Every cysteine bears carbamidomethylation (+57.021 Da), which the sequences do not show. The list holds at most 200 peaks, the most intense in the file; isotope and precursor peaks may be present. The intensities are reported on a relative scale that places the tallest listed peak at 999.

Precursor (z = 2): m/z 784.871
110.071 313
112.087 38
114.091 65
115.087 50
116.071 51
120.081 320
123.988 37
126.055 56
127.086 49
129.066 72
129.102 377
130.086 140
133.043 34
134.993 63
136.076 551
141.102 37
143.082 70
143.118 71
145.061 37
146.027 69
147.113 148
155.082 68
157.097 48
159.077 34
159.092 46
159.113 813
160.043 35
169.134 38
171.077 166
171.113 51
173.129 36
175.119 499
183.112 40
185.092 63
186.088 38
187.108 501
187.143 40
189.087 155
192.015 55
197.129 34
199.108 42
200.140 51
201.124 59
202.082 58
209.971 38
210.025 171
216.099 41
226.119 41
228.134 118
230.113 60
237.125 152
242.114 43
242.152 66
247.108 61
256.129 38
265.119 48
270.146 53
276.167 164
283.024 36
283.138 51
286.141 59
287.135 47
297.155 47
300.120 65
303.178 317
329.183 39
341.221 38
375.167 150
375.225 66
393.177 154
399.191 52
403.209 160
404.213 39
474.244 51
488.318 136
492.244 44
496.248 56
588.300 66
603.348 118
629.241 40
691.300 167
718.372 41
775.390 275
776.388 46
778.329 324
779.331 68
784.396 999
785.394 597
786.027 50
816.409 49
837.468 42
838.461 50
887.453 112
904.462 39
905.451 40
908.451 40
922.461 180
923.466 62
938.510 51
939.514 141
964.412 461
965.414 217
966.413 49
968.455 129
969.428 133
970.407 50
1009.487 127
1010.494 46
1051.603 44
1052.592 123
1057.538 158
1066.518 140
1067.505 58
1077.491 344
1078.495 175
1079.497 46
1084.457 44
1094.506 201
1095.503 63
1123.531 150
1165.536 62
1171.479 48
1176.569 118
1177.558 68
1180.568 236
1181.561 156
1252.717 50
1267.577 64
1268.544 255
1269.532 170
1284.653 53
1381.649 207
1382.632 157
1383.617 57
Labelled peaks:
m/z 175.12: y1 +R
m/z 303.18: y2 +Q
m/z 691.30: y6
m/z 778.33: y7 +S
m/z 964.41: y8 +W
m/z 1077.49: y9 +L
m/z 1176.57: y10 +V
m/z 265.12: b2 +YT
m/z 393.18: b3 +Q
m/z 492.24: b4 +V
m/z 247.11: b2-H2O
m/z 375.17: b3-H2O
m/z 588.30: b5-NH3
m/z 237.13: a2
m/z 329.18: int TQV
m/z 341.22: int QVL
m/z 112.09: imm(R-NH3)
m/z 136.08: imm(Y)
m/z 159.09: imm(W)
m/z 779.33: y7 M+1
m/z 965.41: y8 M+1
m/z 966.41: y8 M+2
m/z 1078.50: y9 M+1
m/z 1079.50: y9 M+2
Peptide call: YTQVLWSGSEDQR
Confidence: confident
Theoretical neutral mass: 1567.7267 Da
Share of listed intensity explained: 25%
Backbone bonds with an ion: 8 of 12
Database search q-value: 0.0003
Species: Homo sapiens
Neutral mass: 1567.727 Da

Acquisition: The sample derives from Homo sapiens. Recorded for this sample: material: left anterior descending coronary artery, proximal segment. Digestion enzyme: trypsin. The peptide ions were fragmented by HCD; the mass spectrometer was Q Exactive HF.